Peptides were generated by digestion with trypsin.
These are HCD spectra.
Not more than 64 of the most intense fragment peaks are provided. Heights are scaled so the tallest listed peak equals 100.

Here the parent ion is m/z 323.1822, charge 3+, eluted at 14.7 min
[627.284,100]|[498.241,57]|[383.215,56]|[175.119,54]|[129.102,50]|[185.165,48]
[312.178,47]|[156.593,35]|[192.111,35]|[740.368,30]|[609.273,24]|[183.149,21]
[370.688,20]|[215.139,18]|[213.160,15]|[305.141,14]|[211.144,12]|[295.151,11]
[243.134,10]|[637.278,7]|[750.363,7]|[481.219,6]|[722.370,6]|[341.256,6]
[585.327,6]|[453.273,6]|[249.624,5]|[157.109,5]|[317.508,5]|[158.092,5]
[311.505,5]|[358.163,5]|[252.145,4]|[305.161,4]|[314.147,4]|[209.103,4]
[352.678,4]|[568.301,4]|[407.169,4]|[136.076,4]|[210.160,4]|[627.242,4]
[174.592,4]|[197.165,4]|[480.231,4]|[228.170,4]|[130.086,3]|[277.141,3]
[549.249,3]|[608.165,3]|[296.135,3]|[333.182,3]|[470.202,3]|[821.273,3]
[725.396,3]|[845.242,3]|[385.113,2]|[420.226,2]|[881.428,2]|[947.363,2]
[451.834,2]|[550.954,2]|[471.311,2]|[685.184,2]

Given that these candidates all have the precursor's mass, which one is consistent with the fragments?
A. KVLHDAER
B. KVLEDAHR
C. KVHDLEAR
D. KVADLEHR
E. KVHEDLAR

(B)

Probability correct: 99%
Ions assigned:
156.593  y2^2
157.109  y1-18
158.092  y1-17
175.119  y1
185.165  VL-28 internal
192.111  y3^2
209.103  AH internal
210.160  b2-18
211.144  b2-17
213.160  VL internal
215.139  LE-28 internal
228.170  b2
243.134  LE internal
249.624  y4^2
295.151  y2-17
305.141  y5-18^2
312.178  y2
314.147  y5^2
317.508  p-17^3
341.256  b3
358.163  LED internal
370.688  y6^2
383.215  y3
420.226  y7^2
453.273  b4-17
480.231  y4-18
481.219  y4-17
498.241  y4
568.301  b5-17
585.327  b5
609.273  y5-18
627.284  y5
740.368  y6